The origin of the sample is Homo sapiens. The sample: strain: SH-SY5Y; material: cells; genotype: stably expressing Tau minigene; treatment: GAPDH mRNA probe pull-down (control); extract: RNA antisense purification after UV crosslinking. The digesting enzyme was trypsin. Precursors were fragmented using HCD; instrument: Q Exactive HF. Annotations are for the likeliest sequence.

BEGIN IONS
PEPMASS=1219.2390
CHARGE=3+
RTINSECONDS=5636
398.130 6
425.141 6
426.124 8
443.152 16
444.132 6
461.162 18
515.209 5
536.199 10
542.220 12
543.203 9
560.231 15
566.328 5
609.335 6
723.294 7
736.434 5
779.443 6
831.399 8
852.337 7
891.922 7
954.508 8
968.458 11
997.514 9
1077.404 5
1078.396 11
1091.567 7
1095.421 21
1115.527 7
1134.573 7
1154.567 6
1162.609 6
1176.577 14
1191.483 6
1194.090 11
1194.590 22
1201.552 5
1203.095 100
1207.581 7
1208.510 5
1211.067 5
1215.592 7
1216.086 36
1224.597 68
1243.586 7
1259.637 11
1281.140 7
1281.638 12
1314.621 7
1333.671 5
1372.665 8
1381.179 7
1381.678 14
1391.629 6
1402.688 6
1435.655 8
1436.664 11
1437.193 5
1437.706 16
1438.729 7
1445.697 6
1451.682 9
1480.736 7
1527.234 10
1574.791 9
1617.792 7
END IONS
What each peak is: -
Best hit: no peptide assigned